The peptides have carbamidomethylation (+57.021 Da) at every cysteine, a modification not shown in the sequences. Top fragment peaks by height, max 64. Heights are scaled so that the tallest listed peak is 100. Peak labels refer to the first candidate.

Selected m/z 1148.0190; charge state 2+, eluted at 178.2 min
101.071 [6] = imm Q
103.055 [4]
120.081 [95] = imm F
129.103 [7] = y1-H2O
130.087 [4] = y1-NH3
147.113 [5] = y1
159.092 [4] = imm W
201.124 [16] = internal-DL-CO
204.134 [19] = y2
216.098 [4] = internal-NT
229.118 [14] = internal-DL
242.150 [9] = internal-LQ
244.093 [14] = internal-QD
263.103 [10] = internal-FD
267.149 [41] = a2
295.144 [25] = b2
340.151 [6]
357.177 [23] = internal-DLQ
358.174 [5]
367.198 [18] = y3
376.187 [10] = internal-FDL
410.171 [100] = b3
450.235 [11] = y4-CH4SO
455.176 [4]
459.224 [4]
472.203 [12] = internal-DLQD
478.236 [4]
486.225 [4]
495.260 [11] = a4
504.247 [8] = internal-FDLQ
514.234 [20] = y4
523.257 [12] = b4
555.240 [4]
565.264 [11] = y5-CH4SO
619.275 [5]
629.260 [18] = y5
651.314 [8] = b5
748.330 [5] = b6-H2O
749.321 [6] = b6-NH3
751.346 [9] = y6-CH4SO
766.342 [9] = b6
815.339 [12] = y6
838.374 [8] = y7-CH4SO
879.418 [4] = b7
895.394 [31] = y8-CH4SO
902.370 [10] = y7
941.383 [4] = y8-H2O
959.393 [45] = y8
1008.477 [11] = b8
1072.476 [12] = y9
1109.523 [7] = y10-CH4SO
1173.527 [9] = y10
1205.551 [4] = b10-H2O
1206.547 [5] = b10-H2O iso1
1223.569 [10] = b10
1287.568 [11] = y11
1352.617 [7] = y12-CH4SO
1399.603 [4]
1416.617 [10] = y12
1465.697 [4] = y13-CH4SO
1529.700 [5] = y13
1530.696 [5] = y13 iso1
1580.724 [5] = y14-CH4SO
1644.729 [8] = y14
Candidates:
1) FFDLQDLENTIGSWDM[Oxidation]YGK, 99%
Elemental formula: C104H147N23O34S
Calculated monoisotopic mass: 2294.0202 Da
Precursor mass error: +1.4 ppm
Cleavages seen: 17 of 18
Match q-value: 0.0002
Organism: Chlorella vulgaris
Measured neutral mass: 2294.023 Da
Order not fixed by the main ion series: none

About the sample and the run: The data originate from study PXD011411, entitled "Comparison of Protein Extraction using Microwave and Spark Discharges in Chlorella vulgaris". organism=Chlorella vulgaris. Recorded for this sample: material: whole cells; treatment: spark discharge; extract: pellet; time: directly processed. Protease used: trypsin. Which instrument and fragmentation? Q Exactive and HCD.